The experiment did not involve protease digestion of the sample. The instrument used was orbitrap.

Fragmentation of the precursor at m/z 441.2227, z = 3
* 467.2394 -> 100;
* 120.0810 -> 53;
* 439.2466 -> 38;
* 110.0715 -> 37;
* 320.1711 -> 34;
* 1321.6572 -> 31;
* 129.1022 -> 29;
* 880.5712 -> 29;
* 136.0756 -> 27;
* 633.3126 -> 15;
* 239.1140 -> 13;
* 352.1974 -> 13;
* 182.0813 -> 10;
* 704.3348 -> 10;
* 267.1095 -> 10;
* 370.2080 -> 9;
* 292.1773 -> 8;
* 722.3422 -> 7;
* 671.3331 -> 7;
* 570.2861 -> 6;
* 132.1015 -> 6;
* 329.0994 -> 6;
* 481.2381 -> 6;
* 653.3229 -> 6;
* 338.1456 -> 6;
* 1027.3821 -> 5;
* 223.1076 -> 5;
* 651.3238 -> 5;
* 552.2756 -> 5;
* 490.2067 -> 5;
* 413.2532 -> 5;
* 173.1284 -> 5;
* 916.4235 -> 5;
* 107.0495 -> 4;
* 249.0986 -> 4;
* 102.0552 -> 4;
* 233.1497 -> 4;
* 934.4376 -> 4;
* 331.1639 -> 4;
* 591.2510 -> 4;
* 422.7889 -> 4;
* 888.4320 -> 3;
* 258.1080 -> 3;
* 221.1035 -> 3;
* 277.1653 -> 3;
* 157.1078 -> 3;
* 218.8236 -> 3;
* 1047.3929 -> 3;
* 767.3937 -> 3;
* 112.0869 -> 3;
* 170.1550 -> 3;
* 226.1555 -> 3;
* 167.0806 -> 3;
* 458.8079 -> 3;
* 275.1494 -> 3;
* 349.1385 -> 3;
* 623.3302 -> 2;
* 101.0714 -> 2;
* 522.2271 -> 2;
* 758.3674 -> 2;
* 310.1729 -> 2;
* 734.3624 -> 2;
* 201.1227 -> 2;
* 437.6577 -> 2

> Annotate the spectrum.
132.1015 [y1]; 233.1497 [y2]; 370.2080 [y3]; 570.2861 [y5]; 671.3331 [y6]; 758.3674 [y7]; 320.1711 [b2]; 467.2394 [b3]; 651.3238 [b5]; 352.1974 [y3-18]; 481.2381 [y4-18]; 552.2756 [y5-18]; 653.3229 [y6-18]; 633.3126 [b5-18]; 734.3624 [b6-18]; 934.4376 [b8-18]; 292.1773 [a2]; 439.2466 [a3]; 623.3302 [a5]; 1321.6572 [parent]; 221.1035 [internal HT-18]; 239.1140 [internal HT]; 249.0986 [internal EH-18]; 267.1095 [internal EH]; 338.1456 [internal AEH]; 102.0552 [immonium E]; 110.0715 [immonium H]; 112.0869 [immonium R-17]; 120.0810 [immonium F]; 136.0756 [immonium Y]

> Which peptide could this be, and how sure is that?
RYFPSTAEHTL (99%)

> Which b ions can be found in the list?
b2, b3 and b5.

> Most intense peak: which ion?
m/z 467.2394 is assigned as b3, that is, the first 3 residues (RYF), charge 1+.